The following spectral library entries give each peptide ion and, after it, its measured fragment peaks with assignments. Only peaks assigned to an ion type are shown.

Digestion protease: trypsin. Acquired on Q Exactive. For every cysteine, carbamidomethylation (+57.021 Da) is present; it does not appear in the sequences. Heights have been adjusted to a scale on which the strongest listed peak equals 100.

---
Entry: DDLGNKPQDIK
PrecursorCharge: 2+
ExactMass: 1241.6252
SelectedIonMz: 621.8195
mz: [203.065,231.061,242.185,260.196,285.156,316.148,326.133,341.144,344.144,401.166,469.241,506.791,582.327,600.333,613.310,728.422,825.440,842.469,882.465,899.492,955.449,966.409,983.442,1012.576]
intensity: [19,40,4,48,6,6,3,31,12,5,6,21,13,100,11,18,4,11,17,52,6,11,29,10]
annotation: ["a2","b2","y2-H2O","y2","internal LGN","a3","b3-H2O","internal PQD","b3","b4","internal KPQD","y9++","y5-H2O","y5","precursor-NH3++","y6","y7-NH3","y7","y8-NH3","y8","a9","b9-NH3","b9","y9"]
Confidence: firm

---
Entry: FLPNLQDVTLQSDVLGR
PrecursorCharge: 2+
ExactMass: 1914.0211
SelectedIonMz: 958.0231
mz: [171.111,173.127,175.117,184.106,201.122,212.101,232.138,233.163,261.158,325.184,329.181,345.222,444.286,453.240,568.266,646.345,774.409,827.930,887.494,949.490,988.533,1087.597,1202.629,1330.684,1443.771,1557.788]
intensity: [14,10,41,12,14,100,37,38,16,61,10,34,37,41,38,37,15,65,48,18,91,21,80,92,40,17]
annotation: ["internal LG","internal VT-CO","y1","internal PN-CO","internal VT","internal PN","y2","a2","b2","internal LPN","internal LQS","y3","y4","internal PNLQ","internal PNLQD","y6","y7","y15++","y8","precursor-NH3++","y9","y10","y11","y12","y13","y14"]
Confidence: good